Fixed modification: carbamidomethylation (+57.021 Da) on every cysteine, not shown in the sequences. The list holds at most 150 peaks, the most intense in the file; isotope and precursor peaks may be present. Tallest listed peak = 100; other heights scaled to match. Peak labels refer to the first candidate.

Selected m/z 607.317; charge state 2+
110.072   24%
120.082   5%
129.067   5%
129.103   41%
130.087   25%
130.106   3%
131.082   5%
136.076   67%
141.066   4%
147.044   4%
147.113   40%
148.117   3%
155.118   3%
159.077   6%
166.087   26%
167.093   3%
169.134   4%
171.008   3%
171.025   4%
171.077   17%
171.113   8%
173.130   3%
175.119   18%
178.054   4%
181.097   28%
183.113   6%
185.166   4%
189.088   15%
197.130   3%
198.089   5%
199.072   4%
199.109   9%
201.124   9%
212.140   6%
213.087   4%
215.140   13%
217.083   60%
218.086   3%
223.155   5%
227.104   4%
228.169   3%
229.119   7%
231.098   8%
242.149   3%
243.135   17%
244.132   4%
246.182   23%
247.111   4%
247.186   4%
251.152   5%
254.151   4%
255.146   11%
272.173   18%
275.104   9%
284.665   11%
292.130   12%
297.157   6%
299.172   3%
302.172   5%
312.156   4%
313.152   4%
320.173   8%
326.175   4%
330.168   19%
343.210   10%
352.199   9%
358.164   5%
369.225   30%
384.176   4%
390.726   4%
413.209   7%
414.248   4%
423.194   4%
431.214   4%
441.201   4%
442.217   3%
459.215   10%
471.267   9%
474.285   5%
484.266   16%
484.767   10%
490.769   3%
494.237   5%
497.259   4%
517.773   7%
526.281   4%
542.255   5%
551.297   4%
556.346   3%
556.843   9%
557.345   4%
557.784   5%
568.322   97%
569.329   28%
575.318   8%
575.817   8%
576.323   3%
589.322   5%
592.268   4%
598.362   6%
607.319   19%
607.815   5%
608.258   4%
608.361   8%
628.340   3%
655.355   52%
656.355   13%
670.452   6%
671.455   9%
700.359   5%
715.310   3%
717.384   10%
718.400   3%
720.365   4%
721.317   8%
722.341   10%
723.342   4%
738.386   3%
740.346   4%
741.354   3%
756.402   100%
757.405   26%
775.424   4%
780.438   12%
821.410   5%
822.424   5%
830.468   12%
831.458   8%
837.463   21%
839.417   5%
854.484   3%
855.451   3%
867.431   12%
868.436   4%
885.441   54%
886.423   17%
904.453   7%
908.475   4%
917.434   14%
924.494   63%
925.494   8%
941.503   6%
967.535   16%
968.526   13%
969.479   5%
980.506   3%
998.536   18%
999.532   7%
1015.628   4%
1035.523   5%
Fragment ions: 147.113 [y1+ +K]; 246.182 [y2+ +V]; 474.285 [y4+ +VE]; 589.322 [y5+ +D]; 717.384 [y6+ +Q]; 830.468 [y7+ +L]; 967.535 [y8+ +H]; 484.266 [y8++]; 557.784 [y9++ +M[Oxidation]]; 247.111 [b2+ +VM[Oxidation]]; 384.176 [b3+ +H]; 497.259 [b4+ +L]; 740.346 [b6+ +QD]; 839.417 [b7+ +V]; 129.103 [y1-H2O+]; 130.087 [y1-NH3+]; 228.169 [y2-H2O+]; 700.359 [y6-NH3+]; 183.113 [b2-CH4SO+]; 320.173 [b3-CH4SO+]; 722.341 [b6-H2O+]; 821.410 [b7-H2O+]; 904.453 [b8-CH4SO+]; 575.318 [prec-CH4SO++]; 607.319 [prec++]; 110.072 [H immonium]; 130.106 [y1-H2O+ M+1]; 148.117 [y1+ M+1]; 247.186 [y2+ M+1]; 484.767 [y8++ M+1]; 575.817 [prec-CH4SO++ M+1]; 576.323 [prec-CH4SO++ M+2]; 607.815 [prec++ M+1]; 723.342 [b6-H2O+ M+1]; 741.354 [b6+ M+1]
Shortlist:
  VM[Oxidation]HLQDVEVK - 99%
Mods: oxidation on M2 | Formula: C52H88N14O17S | Matched intensity: 21% | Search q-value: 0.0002 | Protein match: E3 ubiquitin-protein ligase TRIM4 (TRIM4, Q9C037) | Measured neutral mass: 1212.619 Da | Residues the ladder does not order: none
Probably mixed in: YQSGPNSLPPR, charge 2, m/z 608.31; its peaks: 175.119 [y1+]; 272.173 [y2+]; 292.130 [b2+]; 369.225 [y3+]; 780.438 [y7+]; 837.463 [y8+]; 924.494 [y9+]

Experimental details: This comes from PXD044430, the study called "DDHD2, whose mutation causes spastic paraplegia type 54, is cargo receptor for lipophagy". Sample species: Homo sapiens. The sample: strain: 293T; material: cell lysate; genotype: FLAG-DDHD2 overexpression; treatment: oleic acid; extract: anti-FLAG immunoprecipitation. Protein cleavage by trypsin. Acquired on Orbitrap Fusion Lumos with HCD.